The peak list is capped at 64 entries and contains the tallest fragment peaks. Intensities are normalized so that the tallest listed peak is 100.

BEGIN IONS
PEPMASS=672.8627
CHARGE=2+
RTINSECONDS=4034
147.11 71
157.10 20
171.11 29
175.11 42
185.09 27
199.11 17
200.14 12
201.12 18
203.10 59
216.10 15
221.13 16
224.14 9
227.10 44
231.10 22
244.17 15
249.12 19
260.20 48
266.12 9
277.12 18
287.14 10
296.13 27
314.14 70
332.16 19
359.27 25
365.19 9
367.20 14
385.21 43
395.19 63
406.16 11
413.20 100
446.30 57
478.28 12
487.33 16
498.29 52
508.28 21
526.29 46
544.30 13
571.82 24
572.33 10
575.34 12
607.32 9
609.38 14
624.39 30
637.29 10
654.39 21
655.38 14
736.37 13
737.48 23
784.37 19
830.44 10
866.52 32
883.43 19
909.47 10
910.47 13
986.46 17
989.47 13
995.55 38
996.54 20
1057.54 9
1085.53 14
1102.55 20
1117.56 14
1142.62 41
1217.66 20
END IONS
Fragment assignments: y1 at 147.11, y2 at 260.20, y3 at 359.27, y4 at 487.33, y5 at 624.39, y6 at 737.48, y7 at 866.52, y8 at 995.55, y9 at 1142.62, y9(2+) at 571.82, b2 at 203.10, b8 at 986.46, b9 at 1085.53, b2-H2O at 185.09, b3-H2O at 332.16, a9 at 1057.54, internal-HQV at 365.19, internal-FEE at 406.16, internal-LHQV at 478.28
Top candidate: TTFEELHQVIK
Certainty: 99%
Mods: none
Elemental formula: C61H97N15O19
Explained intensity: 33%
Cleavages seen: 9 of 10
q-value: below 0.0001
Stretches of unproven order: none

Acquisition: In terms of species, the sample is from Bombyx mori. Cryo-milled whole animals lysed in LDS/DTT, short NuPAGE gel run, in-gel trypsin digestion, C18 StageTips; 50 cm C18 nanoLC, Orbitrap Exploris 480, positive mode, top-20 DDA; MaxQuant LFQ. Conditions of this sample: material: whole animal; time: pupa, day 3 post-pupation; stage: pupa. Digestion of the proteins employed trypsin. Precursors were fragmented using HCD; instrument: Orbitrap Exploris 480.